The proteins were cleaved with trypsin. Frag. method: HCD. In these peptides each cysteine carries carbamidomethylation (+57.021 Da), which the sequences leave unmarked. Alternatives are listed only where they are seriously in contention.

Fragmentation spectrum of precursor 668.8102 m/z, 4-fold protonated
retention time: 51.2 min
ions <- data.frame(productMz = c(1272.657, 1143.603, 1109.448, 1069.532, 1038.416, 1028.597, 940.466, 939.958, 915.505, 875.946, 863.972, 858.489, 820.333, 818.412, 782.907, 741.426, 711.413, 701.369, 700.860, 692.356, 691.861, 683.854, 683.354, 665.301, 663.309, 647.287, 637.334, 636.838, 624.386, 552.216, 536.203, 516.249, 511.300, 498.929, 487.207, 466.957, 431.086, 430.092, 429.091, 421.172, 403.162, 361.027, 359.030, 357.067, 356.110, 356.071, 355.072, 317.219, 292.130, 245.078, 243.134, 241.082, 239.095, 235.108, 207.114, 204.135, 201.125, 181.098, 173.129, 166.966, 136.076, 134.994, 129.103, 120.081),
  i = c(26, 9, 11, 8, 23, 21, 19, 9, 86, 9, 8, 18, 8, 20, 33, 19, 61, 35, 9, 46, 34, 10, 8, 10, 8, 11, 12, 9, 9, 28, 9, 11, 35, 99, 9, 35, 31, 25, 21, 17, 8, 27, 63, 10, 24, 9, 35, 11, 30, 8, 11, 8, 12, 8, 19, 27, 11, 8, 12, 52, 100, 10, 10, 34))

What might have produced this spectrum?
MSFGEIEEDAYQEDLGFSLGHLGK, 0.99

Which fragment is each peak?
Imm-Y 136.076; y9+ 915.505; y7+ 711.413; y13-NH3++ 692.356; y5+ 511.300; Imm-F 120.081; y13-H2O++ 691.861; internal-YQ 292.130; b5+ 552.216; y2+ 204.135; y12+ 1272.657; b9+ 1038.416; y10+ 1028.597; y17++ isotope 940.466; internal-SF-CO 207.114; y8+ 858.489; internal-YQE 421.172; y12++ isotope 637.334; internal-SL-CO 173.129; internal-SL 201.125; internal-EI 243.134; y3+ 317.219; b10+ 1109.448; b6-H2O+ 647.287; y1-H2O+ 129.103; b6+ 665.301; y12++ 636.838; internal-YQED 536.203; y13++ 700.860; internal-IEED 487.207; y11+ 1143.603; y6+ 624.386; y17++ 939.958; internal-ED 245.078; internal-YQE-H2O 403.162; internal-SF 235.108